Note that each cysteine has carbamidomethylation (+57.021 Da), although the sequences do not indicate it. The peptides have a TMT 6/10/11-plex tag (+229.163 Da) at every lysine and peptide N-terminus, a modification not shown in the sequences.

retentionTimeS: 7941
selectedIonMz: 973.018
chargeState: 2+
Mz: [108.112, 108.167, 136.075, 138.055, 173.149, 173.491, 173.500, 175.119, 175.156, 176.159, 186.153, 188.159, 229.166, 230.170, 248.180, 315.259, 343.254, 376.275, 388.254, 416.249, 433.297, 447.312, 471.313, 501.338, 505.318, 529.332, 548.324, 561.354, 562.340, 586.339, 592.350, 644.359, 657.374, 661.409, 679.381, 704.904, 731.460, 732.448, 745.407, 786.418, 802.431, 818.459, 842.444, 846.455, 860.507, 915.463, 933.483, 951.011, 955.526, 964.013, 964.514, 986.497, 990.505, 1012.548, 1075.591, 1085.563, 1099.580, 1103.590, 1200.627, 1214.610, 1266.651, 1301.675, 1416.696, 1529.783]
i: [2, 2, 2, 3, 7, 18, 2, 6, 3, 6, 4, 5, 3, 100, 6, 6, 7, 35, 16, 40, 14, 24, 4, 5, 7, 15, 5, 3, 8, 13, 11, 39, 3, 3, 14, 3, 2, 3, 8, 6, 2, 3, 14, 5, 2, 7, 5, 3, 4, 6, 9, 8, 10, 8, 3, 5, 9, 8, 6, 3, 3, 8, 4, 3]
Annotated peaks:
- 376.275: y(1) +K
- 505.318: y(2) +E
- 592.350: y(3) +S
- 679.381: y(4) +S
- 842.444: y(5) +Y
- 955.526: y(6) +I
- 1012.548: y(7) +G
- 1099.580: y(8) +S
- 1200.627: y(9) +T
- 1301.675: y(10) +T
- 1416.696: y(11) +D
- 1529.783: y(12) +I
- 416.249: b(1) +W
- 529.332: b(2) +I
- 644.359: b(3) +D
- 745.407: b(4) +T
- 846.455: b(5) +T
- 933.483: b(6) +S
- 990.505: b(7) +G
- 1103.590: b(8) +I
- 1266.651: b(9) +Y
- 388.254: a(1)
- 501.338: a(2)
- 818.459: a(5)
- 1075.591: a(8)
- 964.013: precursor-H2O++
- 136.075: immonium Y
- 230.170: tag ion
- 964.514: precursor-H2O++ 13C
Top candidate: WIDTTSGIYSSEK (prob. 99%)
Monoisotopic mass: 1944.0246 Da
Explained intensity: 67%
Measured neutral mass: 1944.021 Da

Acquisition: Organism of origin: Sus scrofa domesticus. The digestion used trypsin. Mass spectrometer: Orbitrap Fusion. Fragmentation method: HCD.